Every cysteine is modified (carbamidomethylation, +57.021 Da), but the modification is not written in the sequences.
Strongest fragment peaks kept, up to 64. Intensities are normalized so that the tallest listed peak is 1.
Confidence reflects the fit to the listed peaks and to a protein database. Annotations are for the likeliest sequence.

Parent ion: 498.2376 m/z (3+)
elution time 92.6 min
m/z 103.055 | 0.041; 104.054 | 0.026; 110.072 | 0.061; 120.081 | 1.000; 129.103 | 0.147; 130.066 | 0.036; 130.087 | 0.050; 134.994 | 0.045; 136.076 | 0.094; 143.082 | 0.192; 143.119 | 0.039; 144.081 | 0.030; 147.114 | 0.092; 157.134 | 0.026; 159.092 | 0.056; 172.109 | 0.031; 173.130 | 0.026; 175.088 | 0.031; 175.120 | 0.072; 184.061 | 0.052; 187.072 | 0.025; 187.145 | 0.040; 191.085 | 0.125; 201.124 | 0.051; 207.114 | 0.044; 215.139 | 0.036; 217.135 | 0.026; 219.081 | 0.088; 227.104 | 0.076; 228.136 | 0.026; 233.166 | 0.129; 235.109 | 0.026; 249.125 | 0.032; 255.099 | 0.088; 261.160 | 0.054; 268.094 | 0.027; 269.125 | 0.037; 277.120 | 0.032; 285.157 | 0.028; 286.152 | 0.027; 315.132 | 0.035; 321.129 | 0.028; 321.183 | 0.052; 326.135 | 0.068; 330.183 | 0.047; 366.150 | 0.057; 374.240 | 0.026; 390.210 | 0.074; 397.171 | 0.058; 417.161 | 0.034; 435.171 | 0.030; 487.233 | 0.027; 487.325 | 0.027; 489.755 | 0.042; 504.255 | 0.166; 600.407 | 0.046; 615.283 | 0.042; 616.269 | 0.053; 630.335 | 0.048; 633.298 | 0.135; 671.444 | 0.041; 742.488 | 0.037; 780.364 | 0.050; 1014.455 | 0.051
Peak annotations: {"390.210": "y3 +SNR(me)", "504.255": "y4 +N", "633.298": "y5 +E", "780.364": "y6 +F", "1014.455": "y8 +SF", "219.081": "b2 +SM", "366.150": "b3 +F", "172.109": "y1-17", "286.152": "y2-17", "487.233": "y4-17", "615.283": "y5-18", "616.269": "y5-17", "191.085": "a2", "173.130": "int(IS-28)", "201.124": "int(IS)", "207.114": "int(SF-28)", "233.166": "int(FI-28)", "235.109": "int(SF)", "249.125": "int(FE-28)", "261.160": "int(FI)", "277.120": "int(FE)", "104.054": "Imm-M", "120.081": "Imm-F"}
Possible identities:
1. SMFISFFENSNR(me), 0.80

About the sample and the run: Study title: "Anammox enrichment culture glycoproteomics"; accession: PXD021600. The study's record names Candidatus Kuenenia stuttgartensis and Candidatus Brocadia sapporoensis. Bead-beating lysis, TCA precipitation, reduction/alkylation, trypsin digestion, HLB desalting, optional ZIC glycopeptide enrichment or in-gel digestion; nanoLC C18 on Q Exactive Plus, DDA top10 (MS2 17K or 140K resolution). The sample: material: enrichment culture biomass. The protease here was trypsin. Precursor fragmentation: HCD.